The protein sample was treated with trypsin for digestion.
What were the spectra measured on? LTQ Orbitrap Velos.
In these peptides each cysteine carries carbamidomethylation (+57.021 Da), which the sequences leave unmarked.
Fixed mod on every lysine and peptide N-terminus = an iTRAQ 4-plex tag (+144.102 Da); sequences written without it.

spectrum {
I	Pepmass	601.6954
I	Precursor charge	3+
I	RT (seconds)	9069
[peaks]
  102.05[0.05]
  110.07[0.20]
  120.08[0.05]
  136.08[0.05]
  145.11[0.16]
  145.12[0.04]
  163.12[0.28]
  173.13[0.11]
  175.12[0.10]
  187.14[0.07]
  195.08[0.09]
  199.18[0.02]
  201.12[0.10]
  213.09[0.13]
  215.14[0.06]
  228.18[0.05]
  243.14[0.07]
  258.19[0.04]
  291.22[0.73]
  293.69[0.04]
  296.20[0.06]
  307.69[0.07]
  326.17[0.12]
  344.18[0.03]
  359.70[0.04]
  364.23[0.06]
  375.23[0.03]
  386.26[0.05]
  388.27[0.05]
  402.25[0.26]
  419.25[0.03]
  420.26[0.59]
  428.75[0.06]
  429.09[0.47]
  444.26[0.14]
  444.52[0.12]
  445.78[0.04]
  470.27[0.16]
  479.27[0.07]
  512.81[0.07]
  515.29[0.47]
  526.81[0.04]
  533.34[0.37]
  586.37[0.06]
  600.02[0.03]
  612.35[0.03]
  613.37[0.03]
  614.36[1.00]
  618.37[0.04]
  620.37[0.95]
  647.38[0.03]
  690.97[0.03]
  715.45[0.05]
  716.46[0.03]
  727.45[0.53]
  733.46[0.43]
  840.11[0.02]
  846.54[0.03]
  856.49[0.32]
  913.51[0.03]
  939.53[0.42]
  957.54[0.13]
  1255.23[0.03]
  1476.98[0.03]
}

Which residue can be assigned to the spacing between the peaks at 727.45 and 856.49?
The spacing of 129.04 matches glutamate (E), whose residue mass is 129.04.

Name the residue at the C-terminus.
The residue is lysine (K).

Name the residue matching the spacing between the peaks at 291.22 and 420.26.
They sit 129.04 apart, and that matches glutamate (E) (residue mass 129.04).

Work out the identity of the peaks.
y1 (291.22), y2 (420.26), y3 (533.34), y4 (620.37), y5 (733.46), y6 (846.54), b1 (258.19), b2 (386.26), b3 (515.29), b4 (614.36), b5 (727.45), b6 (856.49), b7 (957.54), y2-H2O (402.25), y5-H2O (715.45), b7-H2O (939.53), a4 (586.37), internal LS-CO (173.13), internal TL-CO (187.14), internal LS (201.12), internal TL (215.14), internal IE (243.14), internal IET-H2O (326.17), internal IET (344.18), imm(E) (102.05)

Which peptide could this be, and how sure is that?
#1 LQEVIETLLSLEK | 0.99

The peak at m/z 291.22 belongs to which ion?
m/z 291.22 is labelled y1, which refers to the last residue (K), charge 1+.